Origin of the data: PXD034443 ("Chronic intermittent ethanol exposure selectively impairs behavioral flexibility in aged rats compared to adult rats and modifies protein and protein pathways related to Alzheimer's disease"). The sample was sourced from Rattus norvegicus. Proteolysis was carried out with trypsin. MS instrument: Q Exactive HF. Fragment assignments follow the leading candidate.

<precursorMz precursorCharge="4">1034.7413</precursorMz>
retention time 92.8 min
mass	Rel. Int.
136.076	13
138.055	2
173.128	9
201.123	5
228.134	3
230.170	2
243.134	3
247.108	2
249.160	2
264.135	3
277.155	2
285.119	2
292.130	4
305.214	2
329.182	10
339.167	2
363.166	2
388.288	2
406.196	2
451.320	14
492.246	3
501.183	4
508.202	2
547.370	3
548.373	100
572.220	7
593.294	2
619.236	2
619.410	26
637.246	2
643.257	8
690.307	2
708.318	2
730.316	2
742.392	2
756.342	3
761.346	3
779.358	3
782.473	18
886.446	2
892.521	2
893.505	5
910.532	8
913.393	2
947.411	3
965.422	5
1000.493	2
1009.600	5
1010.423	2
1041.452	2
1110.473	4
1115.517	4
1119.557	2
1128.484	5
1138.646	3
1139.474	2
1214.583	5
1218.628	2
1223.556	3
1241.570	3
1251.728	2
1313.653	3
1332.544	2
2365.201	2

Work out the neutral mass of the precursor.
The m/z less the proton mass (1.00728), all multiplied by 4, is 4134.936 Da.

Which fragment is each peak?
Y immonium: 136.076
a2: 173.128
b2: 201.123
internal VQ: 228.134
internal LE: 243.134
internal YI-CO: 249.160
internal QY-CO: 264.135
internal YI: 277.155
internal QY: 292.130
tag ion: 305.214
b3: 329.182
internal QYA: 363.166
internal EYI: 406.196
y1: 451.320
b4: 492.246
internal QYTD: 508.202
y2: 548.373
b5: 593.294
y3: 619.410
b6-H2O: 690.307
b6: 708.318
b7-H2O: 761.346
b7: 779.358
y4: 782.473
y5-NH3: 893.505
y5: 910.532
b9-H2O: 947.411
b9: 965.422
y6: 1009.600
b10-H2O: 1110.473
b10: 1128.484
y7: 1138.646
b11-H2O: 1223.556
b11: 1241.570
y8: 1251.728

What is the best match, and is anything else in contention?
SIQYTDAGEYIC[Carbamidomethyl]TASNTIGQDSQSMYLEVQYAPK[TMTpro]
Match probability: 99%

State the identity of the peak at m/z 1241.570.
Ion: b11. m/z: 1241.570. Corresponds to the first 11 residues (SIQYTDAGEYI), charge 1+.

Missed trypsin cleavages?
The peptide contains none.